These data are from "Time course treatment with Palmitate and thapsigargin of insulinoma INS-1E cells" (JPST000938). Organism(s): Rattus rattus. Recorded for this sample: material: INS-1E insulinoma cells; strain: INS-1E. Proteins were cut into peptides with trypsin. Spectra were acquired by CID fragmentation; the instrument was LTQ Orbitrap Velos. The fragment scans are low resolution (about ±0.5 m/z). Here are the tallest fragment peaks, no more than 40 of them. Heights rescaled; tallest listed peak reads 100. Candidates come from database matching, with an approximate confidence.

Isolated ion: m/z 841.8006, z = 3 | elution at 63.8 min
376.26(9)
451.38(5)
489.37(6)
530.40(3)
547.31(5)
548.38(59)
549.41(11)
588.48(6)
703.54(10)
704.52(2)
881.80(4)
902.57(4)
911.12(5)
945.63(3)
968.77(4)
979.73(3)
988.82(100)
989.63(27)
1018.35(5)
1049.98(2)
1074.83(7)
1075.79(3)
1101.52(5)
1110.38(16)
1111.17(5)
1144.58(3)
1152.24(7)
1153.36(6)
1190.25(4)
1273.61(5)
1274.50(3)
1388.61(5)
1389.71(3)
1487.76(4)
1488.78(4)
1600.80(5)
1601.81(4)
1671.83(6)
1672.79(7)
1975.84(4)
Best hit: [+304.2054]-ALVDELEW[+31.9898]EIARVDPK[+304.2054]
Probability: 0.75
Alternatives: none of these (0.25)
Interpreted peaks: 376.26 = b1; 451.38 = y1; 489.37 = b2; 530.40 = y2-18; 548.38 = y2; 549.41 = y2 isotope; 588.48 = b3; 703.54 = b4; 704.52 = b4 isotope; 881.80 = b12(2+); 911.12 = y12(2+); 945.63 = b6; 968.77 = y13(2+); 979.73 = b14-18(2+); 988.82 = b14(2+); 989.63 = y6; 1018.35 = y14(2+)